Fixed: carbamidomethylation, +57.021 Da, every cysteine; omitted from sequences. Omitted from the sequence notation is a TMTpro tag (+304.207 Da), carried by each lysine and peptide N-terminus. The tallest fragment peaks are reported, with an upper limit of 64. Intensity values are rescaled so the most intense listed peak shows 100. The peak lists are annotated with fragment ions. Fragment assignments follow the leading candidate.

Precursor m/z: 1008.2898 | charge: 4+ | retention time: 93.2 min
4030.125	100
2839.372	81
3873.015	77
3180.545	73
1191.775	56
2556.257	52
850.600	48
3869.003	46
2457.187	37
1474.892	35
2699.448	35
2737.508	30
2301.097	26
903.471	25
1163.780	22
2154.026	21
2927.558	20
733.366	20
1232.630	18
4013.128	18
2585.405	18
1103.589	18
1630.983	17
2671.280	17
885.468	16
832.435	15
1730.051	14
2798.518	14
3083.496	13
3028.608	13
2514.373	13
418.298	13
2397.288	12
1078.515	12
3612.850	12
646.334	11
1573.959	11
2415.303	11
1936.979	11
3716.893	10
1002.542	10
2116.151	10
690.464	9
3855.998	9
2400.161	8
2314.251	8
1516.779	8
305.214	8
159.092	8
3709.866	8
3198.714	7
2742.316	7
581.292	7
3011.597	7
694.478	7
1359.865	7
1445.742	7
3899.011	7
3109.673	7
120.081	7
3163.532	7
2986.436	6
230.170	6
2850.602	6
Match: no peptide assigned
Observed mass: 4029.130 Da

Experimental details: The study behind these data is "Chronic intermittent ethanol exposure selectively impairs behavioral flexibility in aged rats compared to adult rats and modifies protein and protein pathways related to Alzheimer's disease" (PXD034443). Sample organism: Rattus norvegicus. For digestion, trypsin was used. Which instrument? Q Exactive HF.